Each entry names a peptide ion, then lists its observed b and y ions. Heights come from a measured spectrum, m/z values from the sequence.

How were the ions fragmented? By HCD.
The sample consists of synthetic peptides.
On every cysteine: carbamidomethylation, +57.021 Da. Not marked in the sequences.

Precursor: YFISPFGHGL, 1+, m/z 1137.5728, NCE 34
311.139:41 b2
326.182:73 y3
383.204:38 y4
424.223:7 b3
511.255:9 b4
530.272:15 y5
627.325:100 y6
714.357:46 y7
827.441:8 y8
949.457:16 b8
1006.478:11 b9

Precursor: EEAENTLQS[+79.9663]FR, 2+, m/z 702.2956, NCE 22
175.119:48 y1
259.092:48 b2
322.187:28 y2
330.130:23 b3
459.172:16 b4
489.186:67 y3
537.734:17 y8^2+
573.253:37 y9^2+
617.244:67 y4
730.328:73 y5
831.376:62 y6
915.405:12 b8
945.419:100 y7
1074.462:28 y8
1145.499:44 y9

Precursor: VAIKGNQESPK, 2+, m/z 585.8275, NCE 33
147.113:6 y1
171.113:31 b2
244.166:45 y2
284.197:9 b3
331.198:18 y3
412.292:2 b4
420.732:1 b8^2+
444.233:57 y8^2+
460.240:3 y4
469.313:2 b5
500.775:60 y9^2+
536.293:44 y10^2+
583.356:2 b6
588.299:3 y5
702.342:8 y6
711.415:3 b7
759.363:100 y7
840.457:4 b8
887.458:61 y8
927.489:11 b9
1000.542:21 y9
1071.579:4 y10

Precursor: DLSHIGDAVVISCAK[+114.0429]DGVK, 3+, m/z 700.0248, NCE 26
147.113:14 y1
229.118:6 b2
303.203:9 y3
405.193:5 b8^2+
418.230:7 y4
446.221:13 y7^2+
454.727:12 b9^2+
489.737:26 y8^2+
504.261:16 b10^2+
546.279:27 y9^2+
560.803:7 b11^2+
566.293:9 b5
595.814:11 y10^2+
604.320:6 b12^2+
660.367:16 y5
731.405:26 y6
738.342:9 b7
766.891:5 y14^2+
809.379:39 b8
823.433:6 y15^2+
891.435:43 y7
898.436:6 b16^2+
908.447:92 b9
978.467:100 y8
1007.516:78 b10
1091.551:36 y9
1120.600:14 b11
1190.620:12 y10

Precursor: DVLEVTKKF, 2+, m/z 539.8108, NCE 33
166.086:12 y1
215.103:100 b2
294.181:31 y2
311.700:1 y5^2+
328.187:25 b3
376.221:3 y6^2+
422.276:19 y3
432.763:61 y7^2+
457.229:19 b4
482.297:6 y8^2+
523.324:33 y4
556.298:3 b5
622.392:53 y5
657.345:3 b6
751.435:67 y6
864.519:72 y7
913.535:4 b8

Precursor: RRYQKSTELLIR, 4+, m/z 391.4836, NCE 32
157.108:2 b2^2+
175.119:36 y1
201.147:3 y3^2+
273.824:1 b6^3+
288.203:64 y2
302.669:11 b4^2+
350.521:2 b8^3+
366.717:9 b5^2+
388.216:2 b9^3+
401.287:100 y3
410.233:3 b6^2+
460.757:8 b7^2+
476.273:2 b3
514.371:41 y4
525.278:76 b8^2+
581.820:19 b9^2+
604.331:4 b4
638.362:1 b10^2+
643.414:8 y5

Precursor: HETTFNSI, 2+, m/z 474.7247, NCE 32
110.071:64 imm. H
132.102:100 y1
219.134:67 y2
235.106:6 b4^2+
267.109:82 b2
368.156:22 b3
409.177:10 b7^2+
469.204:62 b4
616.273:54 b5
730.315:51 b6
817.348:18 b7

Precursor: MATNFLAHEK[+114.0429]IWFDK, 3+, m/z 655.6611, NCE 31
147.113:11 y1
203.085:32 b2
262.140:16 y2
304.133:7 b3
409.208:17 y3
418.175:1 b4
595.287:21 y4
608.809:15 y8^2+
644.328:30 y9^2+
700.870:23 y10^2+
708.372:6 y5
774.404:32 y11^2+
831.425:36 y12^2+
881.949:100 y13^2+
917.468:75 y14^2+
950.509:10 y6
1079.552:12 y7
1216.611:11 y8
1287.648:11 y9
1400.732:4 y10

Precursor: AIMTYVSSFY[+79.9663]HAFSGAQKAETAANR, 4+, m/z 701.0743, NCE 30
175.119:3 y1
185.128:64 b2
316.169:14 b3
360.199:4 y3
417.217:13 b4
430.733:9 y8^2+
431.236:8 y4
532.284:10 y5
558.791:5 y11^2+
602.307:14 y12^2+
650.295:12 y17^3+
661.326:21 y6
675.842:14 y13^2+
679.306:30 y18^3+
708.316:100 y19^3+
711.360:13 y14^2+
732.363:35 y7
741.339:90 y20^3+
779.890:20 y15^2+
795.693:83 y21^3+
829.376:94 y22^3+
860.458:10 y8
873.056:71 y23^3+
901.404:17 y16^2+
974.939:12 y17^2+
1018.455:20 y18^2+
1061.971:67 y19^2+
1111.505:12 y20^2+
1193.037:8 y21^2+

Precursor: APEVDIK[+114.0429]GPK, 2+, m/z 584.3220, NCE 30
147.113:1 y1
169.097:15 b2
244.166:3 y2
298.140:15 b3
301.187:12 y3
397.208:4 b4
500.277:1 y8^2+
512.235:3 b5
543.325:10 y4
548.803:100 y9^2+
625.319:1 b6
656.409:9 y5
771.436:28 y6
867.457:2 b7
870.504:30 y7
924.479:2 b8
999.547:28 y8
1096.600:3 y9